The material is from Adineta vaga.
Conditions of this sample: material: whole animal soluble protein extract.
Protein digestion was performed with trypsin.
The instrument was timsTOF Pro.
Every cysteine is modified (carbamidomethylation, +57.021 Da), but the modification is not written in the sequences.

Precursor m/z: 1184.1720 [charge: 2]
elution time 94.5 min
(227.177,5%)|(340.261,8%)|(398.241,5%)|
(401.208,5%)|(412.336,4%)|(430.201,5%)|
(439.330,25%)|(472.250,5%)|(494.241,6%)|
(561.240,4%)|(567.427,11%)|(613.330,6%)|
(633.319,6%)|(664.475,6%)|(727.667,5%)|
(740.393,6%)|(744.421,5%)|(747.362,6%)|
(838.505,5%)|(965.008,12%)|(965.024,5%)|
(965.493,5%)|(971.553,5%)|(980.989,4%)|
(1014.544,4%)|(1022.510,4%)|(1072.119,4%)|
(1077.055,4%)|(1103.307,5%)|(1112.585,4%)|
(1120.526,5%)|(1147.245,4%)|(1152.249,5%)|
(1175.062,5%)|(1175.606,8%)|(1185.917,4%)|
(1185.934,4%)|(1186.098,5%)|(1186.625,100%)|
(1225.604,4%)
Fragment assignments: 633.319 [y(5)]; 965.008 [y(16)^2]; 1014.544 [y(17)^2 +V]; 227.177 [b(2) +IL]; 340.261 [b(3) +L]; 439.330 [b(4) +V]; 567.427 [b(5) +K]; 664.475 [b(6) +P]
Proposed peptide: ILLVKPTLQNWESVLDEITR
Confidence in the match: 90%
Lower-ranked matches: none in contention
Modified residues: none
Elemental formula: C108H179N27O32
Calculated mass: 2366.3209 Da
Matched intensity: 24%
Precursor neutral mass: 2366.329 Da
Order not shown by the fragments: T7-L15, D16-R20